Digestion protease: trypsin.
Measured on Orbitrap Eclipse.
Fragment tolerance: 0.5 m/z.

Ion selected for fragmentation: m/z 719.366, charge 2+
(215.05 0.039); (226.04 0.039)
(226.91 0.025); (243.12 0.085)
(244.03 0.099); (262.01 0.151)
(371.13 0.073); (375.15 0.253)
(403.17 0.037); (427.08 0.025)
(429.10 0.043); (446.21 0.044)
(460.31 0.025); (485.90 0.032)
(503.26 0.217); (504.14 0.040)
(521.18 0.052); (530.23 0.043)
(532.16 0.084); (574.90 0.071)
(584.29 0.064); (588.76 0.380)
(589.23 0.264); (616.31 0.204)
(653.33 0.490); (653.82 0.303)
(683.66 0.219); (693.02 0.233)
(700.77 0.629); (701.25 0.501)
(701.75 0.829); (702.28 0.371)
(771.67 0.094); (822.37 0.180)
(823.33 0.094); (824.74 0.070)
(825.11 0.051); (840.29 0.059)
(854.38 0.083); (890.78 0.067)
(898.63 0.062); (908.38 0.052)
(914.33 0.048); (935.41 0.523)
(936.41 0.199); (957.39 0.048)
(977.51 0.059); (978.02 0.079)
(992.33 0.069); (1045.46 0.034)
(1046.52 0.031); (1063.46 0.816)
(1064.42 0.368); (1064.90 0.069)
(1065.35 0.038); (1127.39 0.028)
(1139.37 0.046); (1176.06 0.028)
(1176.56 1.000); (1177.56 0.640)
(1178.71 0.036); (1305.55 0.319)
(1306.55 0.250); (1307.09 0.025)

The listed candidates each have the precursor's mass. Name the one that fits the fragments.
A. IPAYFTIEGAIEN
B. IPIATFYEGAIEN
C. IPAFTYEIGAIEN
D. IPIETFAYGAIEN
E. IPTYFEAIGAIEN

Candidate C. b and y ions matched in the spectrum: 10 for A, 9 for B, 15 for C, 10 for D and 11 for E.

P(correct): 99%
Peaks accounted for:
* 262.01 = y2
* 375.15 = y3
* 446.21 = y4
* 503.26 = y5
* 616.31 = y6
* 908.38 = y8
* 530.23 = b5
* 822.37 = b7
* 935.41 = b8
* 1063.46 = b10
* 1176.56 = b11
* 1305.55 = b12
* 244.03 = y2-18
* 1139.37 = y10-17
* 1045.46 = b10-18
* 504.14 = y5 iso1
* 823.33 = b7 iso1
* 936.41 = b8 iso1
* 1064.42 = b10 iso1
* 1177.56 = b11 iso1